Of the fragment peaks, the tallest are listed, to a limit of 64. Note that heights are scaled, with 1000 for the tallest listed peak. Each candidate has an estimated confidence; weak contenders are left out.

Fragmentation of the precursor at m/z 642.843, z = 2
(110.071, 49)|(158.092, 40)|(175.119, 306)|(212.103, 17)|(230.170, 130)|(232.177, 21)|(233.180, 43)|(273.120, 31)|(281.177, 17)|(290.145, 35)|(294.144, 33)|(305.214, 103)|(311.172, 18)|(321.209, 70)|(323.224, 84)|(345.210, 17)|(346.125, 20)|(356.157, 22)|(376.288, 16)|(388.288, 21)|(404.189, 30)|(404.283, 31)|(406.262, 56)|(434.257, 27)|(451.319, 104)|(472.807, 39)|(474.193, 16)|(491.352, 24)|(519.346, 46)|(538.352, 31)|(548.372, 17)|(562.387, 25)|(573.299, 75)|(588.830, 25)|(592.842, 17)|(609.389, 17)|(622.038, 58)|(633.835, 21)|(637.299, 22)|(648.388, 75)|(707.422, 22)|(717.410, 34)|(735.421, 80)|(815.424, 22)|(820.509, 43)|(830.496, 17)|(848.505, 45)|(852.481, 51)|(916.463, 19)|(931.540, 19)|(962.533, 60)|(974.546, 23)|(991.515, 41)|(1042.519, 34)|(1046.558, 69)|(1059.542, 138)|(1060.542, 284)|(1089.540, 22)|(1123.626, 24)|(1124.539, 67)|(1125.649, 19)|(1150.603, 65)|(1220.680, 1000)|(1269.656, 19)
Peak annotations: 175.119 (y1), 305.214 (tag ion), 735.421 (b4), 648.388 (b3), 573.299 (y5-CH4SO), 406.262 (b1), 519.346 (b2), 848.505 (b5), 820.509 (a5), 158.092 (y1-NH3), 290.145 (y2), 717.410 (b4-H2O), 273.120 (y2-NH3), 491.352 (a2), 707.422 (a4), 815.424 (y7-CH4SO), 637.299 (y5), 633.835 (precursor-H2O++), 931.540 (b6-CH4SO), 830.496 (b5-H2O)
Candidate: [TMTpro]-TIESLM[Oxidation]DR [almost certain]
Mods: a TMTpro tag on the N-terminus and oxidation on M6 | Chemical formula: C47[13C]7H94N12[15N]2O19S | Intensity explained: 27% | Bonds covered: 7 of 7 | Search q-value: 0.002 | Order not shown by the fragments: none

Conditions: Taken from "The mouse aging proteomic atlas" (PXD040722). The sample material stems from Mus musculus. The sample: strain: C57BL/6J; genotype: wild type; mixed in run: ages 6, 15, 24 and 30 months. The proteins had been digested by trypsin. MS/MS acquired on Orbitrap Fusion Lumos.